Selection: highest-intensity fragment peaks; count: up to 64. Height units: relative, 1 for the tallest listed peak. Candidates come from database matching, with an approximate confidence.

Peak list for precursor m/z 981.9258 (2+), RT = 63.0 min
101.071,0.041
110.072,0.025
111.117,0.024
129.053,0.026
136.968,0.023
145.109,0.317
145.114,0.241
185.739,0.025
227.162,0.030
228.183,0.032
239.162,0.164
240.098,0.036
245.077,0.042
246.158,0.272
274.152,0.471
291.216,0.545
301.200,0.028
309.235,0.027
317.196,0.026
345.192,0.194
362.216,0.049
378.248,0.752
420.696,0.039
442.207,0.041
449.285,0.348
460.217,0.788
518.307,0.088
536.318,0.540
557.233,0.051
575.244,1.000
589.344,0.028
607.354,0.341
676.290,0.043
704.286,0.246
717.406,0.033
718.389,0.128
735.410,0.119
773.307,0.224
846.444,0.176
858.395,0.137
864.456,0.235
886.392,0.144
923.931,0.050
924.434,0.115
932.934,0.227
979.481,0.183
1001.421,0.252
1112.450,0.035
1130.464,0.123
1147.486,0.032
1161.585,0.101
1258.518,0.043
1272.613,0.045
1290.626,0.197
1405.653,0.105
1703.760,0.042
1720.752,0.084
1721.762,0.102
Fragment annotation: {"101.07": "Imm-Q", "145.11": "whole tag", "245.08": "int DE", "246.16": "a(1)", "274.15": "b(1)", "291.22": "y(1)", "317.20": "a(2)", "345.19": "b(2)", "378.25": "y(2)", "442.21": "b(3)-H2O", "449.29": "y(3)", "460.22": "b(3)", "518.31": "y(4)-H2O", "536.32": "y(4)", "557.23": "b(4)-H2O", "575.24": "b(4)", "589.34": "y(5)-H2O", "607.35": "y(5)", "676.29": "a(5)", "704.29": "b(5)", "717.41": "y(6)-H2O", "718.39": "y(6)-NH3", "735.41": "y(6)", "773.31": "b(6)-H3PO4", "846.44": "y(7)-H2O", "864.46": "y(7)", "886.39": "b(7)-H3PO4", "932.93": "precursor-H3PO4²⁺", "979.48": "y(8)", "1001.42": "b(8)-H3PO4", "1130.46": "b(9)-H3PO4", "1161.59": "y(10)-H3PO4", "1258.52": "b(10)-H3PO4", "1290.63": "y(11)-H3PO4", "1405.65": "y(12)-H3PO4"}
Putative peptide: (+144.10)-EADDES(+79.97)LDEQASASK(+144.10)
Confidence: high
PTMs: an iTRAQ 4-plex tag on the N-terminus, phosphorylation on S6 and an iTRAQ 4-plex tag on K15 | Elemental formula: C70[13C]6H124N19[15N]2O37P | Calculated mass: 1961.8347 Da | Intensity explained: 86% | Bond coverage: 13 of 14 | Protein match: Cdc42 effector protein 4 (Cdc42ep4, Q9JM96) | Protein positions: 59-73 | Organism: Mus musculus | Precursor neutral mass: 1961.837 Da | Order not fixed by the main ion series: S6-L7

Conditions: Species sampled: Mus musculus. The study asks how type I interferon (IFN-α) changes protein phosphorylation in the brain. Primary mouse microglia and astrocytes were treated with IFN-α for 0, 5, 15 and 30 min, and cerebella of transgenic GIFN39 mice with brain-targeted IFN-α production were compared with wild-type mice. Conditions were multiplexed with isobaric labels, and peptides were split into phospho-enriched and non-phosphorylated populations with HILIC fractionation. Conditions of this sample: material: primary astrocytes; extract: singly phosphorylated peptides; fraction: 2. Proteins were digested with trypsin. The mass spectrometer used for acquisition was Q Exactive.